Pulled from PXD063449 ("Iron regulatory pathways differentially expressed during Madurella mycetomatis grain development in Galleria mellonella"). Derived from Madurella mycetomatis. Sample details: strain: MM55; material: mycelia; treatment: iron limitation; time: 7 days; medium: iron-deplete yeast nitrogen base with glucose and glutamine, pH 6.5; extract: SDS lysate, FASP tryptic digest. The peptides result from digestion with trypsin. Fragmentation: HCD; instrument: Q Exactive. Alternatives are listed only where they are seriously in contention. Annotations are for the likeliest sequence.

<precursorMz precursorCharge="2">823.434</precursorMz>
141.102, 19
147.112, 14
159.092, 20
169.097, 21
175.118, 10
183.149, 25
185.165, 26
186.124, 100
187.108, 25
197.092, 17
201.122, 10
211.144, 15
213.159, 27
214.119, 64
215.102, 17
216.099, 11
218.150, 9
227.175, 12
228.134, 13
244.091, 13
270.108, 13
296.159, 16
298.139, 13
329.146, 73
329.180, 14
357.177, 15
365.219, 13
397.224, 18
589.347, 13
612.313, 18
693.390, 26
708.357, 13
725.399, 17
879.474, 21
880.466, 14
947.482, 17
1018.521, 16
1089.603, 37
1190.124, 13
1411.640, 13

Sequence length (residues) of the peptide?
Peptide length = 14 residues.

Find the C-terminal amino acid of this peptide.
That is lysine (K).

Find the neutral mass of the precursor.
Take the m/z, subtract 1.00728, multiply what remains by 2, and you get 1644.853 Da.

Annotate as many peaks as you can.
147.112 y1; 159.092 imm. W; 183.149 internal PI-28; 186.124 a2; 187.108 internal VD-28; 197.092 b2-17; 201.122 y2-17; 211.144 internal PI; 214.119 b2; 215.102 internal VD; 216.099 internal SQ; 218.150 y2; 329.146 b3; 329.180 internal SQL; 365.219 y3; 397.224 internal PIW; 612.313 internal PIWSQ; 693.390 y6; 708.357 y12-17^2; 725.399 internal PIWSQL; 879.474 y7; 1089.603 y9

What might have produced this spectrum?
NVDVEPIWSQLFAK
Estimated confidence: 0.99
Next best: none